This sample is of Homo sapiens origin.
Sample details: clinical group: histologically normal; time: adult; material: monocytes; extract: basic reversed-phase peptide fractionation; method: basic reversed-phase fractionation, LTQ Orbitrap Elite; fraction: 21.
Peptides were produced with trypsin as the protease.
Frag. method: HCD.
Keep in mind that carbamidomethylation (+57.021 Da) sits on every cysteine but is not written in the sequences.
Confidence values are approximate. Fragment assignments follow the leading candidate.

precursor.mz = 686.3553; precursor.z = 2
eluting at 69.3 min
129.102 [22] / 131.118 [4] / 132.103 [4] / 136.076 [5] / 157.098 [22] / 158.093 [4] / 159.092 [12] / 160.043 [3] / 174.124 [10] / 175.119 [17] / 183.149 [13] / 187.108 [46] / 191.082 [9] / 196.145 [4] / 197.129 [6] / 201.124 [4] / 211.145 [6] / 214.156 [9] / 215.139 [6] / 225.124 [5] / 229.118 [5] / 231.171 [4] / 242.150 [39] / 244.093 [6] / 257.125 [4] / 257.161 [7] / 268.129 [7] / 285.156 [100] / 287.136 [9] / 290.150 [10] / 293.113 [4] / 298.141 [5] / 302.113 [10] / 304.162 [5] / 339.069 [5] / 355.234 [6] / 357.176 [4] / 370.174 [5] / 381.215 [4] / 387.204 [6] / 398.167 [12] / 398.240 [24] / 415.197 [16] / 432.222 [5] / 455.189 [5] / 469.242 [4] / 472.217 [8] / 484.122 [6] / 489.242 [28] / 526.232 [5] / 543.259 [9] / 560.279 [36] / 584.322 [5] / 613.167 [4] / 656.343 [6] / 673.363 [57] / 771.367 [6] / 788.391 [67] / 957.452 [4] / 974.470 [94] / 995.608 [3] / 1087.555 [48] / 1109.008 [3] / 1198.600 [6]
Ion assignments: 175.119 is y1, 304.162 is y2, 432.222 is y3, 489.242 is y4, 560.279 is y5, 673.363 is y6, 788.391 is y7, 974.470 is y8, 1087.555 is y9, 157.098 is b1, 285.156 is b2, 398.240 is b3, 584.322 is b4, 158.093 is y1-NH3, 287.136 is y2-NH3, 415.197 is y3-NH3, 472.217 is y4-NH3, 543.259 is y5-NH3, 656.343 is y6-NH3, 771.367 is y7-NH3, 957.452 is y8-NH3, 268.129 is b2-NH3, 381.215 is b3-NH3, 129.102 is a1, 257.161 is a2, 201.124 is int DI-CO, 214.156 is int QL-CO, 229.118 is int DI, 242.150 is int QL, 257.125 is int AGQ, 302.113 is int WD, 357.176 is int DIAG, 159.092 is immonium W
Peptide matches:
1. (carb)-LQLWDIAGQER [0.99]
Elemental formula: C60H94N18O19; Precursor error: +1.3 ppm